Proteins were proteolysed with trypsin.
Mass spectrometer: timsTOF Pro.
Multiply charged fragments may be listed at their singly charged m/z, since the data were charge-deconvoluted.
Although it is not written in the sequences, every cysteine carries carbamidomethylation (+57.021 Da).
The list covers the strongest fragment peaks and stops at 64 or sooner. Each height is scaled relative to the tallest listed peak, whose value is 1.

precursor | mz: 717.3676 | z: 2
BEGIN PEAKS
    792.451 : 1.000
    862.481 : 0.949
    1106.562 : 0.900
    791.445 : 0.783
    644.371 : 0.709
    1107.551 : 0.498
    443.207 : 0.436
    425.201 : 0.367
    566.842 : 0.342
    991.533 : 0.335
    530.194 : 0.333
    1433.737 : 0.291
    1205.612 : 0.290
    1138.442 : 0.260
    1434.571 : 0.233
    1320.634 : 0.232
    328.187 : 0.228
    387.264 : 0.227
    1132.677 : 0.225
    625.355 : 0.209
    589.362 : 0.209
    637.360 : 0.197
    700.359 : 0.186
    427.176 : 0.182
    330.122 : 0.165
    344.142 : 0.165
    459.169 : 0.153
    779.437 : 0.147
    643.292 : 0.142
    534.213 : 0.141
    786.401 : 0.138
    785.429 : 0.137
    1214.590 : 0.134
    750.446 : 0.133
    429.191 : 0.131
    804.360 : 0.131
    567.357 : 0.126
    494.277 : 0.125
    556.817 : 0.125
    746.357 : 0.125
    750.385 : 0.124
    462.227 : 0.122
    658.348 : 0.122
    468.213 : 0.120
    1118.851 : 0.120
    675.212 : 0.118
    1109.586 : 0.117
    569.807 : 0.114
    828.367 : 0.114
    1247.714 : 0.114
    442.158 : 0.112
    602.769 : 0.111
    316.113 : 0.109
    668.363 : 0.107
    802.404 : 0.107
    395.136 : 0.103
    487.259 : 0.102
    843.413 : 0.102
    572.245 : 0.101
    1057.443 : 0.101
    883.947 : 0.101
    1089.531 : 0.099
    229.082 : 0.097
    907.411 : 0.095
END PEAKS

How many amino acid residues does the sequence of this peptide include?
It contains 12 residues.

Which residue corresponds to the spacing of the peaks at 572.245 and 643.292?
The gap is 71.047, which matches alanine (A), residue mass 71.037.

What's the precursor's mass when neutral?
A neutral mass of 1432.721 Da follows from (m/z − 1.00728) × 2.

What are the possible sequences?
LN[+0.9840]VDEAFEQLVR
Confidence: 98%

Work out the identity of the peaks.
mz,ion
387.26,y3
644.37,y5
791.45,y6
862.48,y7
991.53,y8
1106.56,y9
1205.61,y10
1320.63,y11
328.19,b3
443.21,b4
572.25,b5
643.29,b6
487.26,y8-H2O++
1089.53,y9-NH3
425.20,b4-H2O
316.11,int DEA
344.14,int VDE
459.17,int N[+0.9840]VDE

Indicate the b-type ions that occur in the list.
b3, b4, b5 and b6.